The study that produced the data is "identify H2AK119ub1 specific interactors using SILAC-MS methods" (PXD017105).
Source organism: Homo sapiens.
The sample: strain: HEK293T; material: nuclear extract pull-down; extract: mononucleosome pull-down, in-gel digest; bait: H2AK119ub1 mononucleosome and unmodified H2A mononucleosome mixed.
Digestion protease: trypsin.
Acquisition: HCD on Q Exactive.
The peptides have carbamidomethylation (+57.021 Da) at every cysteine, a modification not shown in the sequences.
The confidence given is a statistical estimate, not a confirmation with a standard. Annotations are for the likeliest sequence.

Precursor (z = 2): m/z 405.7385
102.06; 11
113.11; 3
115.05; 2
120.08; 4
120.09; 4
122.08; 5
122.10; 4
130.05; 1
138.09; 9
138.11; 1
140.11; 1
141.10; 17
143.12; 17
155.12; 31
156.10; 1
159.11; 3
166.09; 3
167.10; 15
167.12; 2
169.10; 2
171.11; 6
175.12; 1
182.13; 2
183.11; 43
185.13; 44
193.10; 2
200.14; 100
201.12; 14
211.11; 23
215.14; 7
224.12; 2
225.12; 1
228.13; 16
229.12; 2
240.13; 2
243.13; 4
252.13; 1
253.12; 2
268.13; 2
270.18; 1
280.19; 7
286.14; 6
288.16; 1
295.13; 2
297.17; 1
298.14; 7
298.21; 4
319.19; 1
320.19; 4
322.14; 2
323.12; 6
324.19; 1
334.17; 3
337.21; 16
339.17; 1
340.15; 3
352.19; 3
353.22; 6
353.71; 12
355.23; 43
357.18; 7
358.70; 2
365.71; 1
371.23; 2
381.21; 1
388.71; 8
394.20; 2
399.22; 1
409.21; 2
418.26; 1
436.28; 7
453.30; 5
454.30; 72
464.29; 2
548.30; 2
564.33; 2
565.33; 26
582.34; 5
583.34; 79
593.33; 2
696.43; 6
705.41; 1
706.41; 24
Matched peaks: 185.13 is y1; 298.21 is y2; 355.23 is y3; 454.30 is y4; 583.34 is y5; 696.43 is y6; 228.13 is b2; 357.18 is b3; 167.12 is y1-H2O; 565.33 is y5-H2O; 211.11 is b2-NH3; 339.17 is b3-H2O; 340.15 is b3-NH3; 200.14 is a2; 143.12 is internal-GI-CO; 171.11 is internal-GI; 215.14 is internal-LE-CO; 225.12 is internal-LE-H2O; 243.13 is internal-LE; 268.13 is internal-EVG-H2O; 270.18 is internal-VGI; 286.14 is internal-EVG; 399.22 is internal-LEVG; 102.06 is immonium E
Peptide matches:
1) NLEVGIR(+10): secure
Error: -1.3 ppm
Intensity explained: 60%
Protein match: Leydig cell tumor 10 kDa protein homolog (C19orf53, Q9UNZ5)
Observed mass: 809.462 Da